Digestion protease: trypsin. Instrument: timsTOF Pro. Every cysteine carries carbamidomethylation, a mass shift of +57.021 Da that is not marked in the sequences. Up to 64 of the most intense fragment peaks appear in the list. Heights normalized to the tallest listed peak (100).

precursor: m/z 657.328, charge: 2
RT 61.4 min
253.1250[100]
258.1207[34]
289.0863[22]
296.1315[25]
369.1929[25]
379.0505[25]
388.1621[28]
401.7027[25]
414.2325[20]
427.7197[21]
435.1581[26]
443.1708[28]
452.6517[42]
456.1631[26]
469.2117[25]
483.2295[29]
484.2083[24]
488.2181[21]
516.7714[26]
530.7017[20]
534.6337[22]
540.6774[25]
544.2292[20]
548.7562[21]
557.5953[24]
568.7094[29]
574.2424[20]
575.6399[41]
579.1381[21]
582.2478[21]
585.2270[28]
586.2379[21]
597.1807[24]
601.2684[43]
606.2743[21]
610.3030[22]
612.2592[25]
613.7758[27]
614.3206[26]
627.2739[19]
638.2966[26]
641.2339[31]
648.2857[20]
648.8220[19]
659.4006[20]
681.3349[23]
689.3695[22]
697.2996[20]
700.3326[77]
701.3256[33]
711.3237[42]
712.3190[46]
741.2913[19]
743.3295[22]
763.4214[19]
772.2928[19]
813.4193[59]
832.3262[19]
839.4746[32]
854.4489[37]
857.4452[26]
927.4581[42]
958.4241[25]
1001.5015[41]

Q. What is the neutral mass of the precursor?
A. 1312.641 Da; that is (m/z − 1.00728) times 2.

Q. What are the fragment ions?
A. y2 = 253.1250, b3-H2O = 369.1929, internal LVNS = 414.2325, y4-H2O = 469.2117, b4-H2O = 483.2295, b4-NH3 = 484.2083, y9-NH3 2+ = 548.7562, y5 = 601.2684, b5 = 614.3206, parent-NH3 2+ = 648.8220, y6 = 700.3326, y7 = 813.4193, y8 = 927.4581

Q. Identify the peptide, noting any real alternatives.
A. LSWNLVNSFPH 0.99

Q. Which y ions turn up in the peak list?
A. y2, y5, y6, y7 and y8.

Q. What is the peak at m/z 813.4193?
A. Peak m/z 813.4193 -> y7: the last 7 residues (LVNSFPH), charge 1+.

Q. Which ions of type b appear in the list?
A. b5.

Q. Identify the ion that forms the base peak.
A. The annotation at m/z 253.1250 is y2, which stands for the last 2 residues (PH), charge 1+.